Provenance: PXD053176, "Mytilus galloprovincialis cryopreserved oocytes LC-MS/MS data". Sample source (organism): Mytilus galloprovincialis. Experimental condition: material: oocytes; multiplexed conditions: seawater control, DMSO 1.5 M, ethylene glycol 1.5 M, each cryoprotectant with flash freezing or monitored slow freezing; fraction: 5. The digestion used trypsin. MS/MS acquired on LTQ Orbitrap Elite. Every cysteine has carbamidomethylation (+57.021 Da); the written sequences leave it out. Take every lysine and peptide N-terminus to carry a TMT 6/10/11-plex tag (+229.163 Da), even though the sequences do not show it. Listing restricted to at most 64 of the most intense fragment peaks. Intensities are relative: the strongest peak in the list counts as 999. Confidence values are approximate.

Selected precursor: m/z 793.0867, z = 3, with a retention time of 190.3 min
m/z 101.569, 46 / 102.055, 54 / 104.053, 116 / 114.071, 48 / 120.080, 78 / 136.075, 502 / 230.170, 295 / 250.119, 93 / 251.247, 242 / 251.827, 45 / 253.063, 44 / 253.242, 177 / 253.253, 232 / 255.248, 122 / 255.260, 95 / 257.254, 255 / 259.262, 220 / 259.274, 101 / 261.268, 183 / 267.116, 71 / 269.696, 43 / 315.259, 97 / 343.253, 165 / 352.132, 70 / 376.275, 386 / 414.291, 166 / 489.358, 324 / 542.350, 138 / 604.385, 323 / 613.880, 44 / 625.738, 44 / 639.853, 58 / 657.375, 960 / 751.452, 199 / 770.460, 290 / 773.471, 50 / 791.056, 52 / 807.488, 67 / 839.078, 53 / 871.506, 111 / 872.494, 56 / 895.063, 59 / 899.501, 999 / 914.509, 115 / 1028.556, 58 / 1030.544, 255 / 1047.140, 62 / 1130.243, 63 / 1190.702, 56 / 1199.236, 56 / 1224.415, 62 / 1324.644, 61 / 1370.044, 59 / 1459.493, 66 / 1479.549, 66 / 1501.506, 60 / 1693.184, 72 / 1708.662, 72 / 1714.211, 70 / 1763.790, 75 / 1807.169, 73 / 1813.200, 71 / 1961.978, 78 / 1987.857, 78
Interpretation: IAQDLEMYGVNYFDIK
ID confidence: 0.99
Modifications: only the fixed ones; Chemical formula: C104[13C]8H171N21[15N]2O31S; Calculated monoisotopic mass: 2376.2441 Da; Error: -2.5 ppm; Explained intensity: 61%; Taxon: Mytilus galloprovincialis; Observed mass: 2376.238 Da
Ions assigned: immonium E at 102.055; immonium M at 104.053; immonium F at 120.080; immonium Y at 136.075; intact tag at 230.170; a1 at 315.259; b1 at 343.253; MYG internal at 352.132; y1 at 376.275; b2 at 414.291; y2 at 489.358; b3 at 542.350; y3 at 604.385; b4 at 657.375; y4 at 751.452; b5 at 770.460; a6 at 871.506; b6 at 899.501; y5 at 914.509; y6 at 1028.556; b7 at 1030.544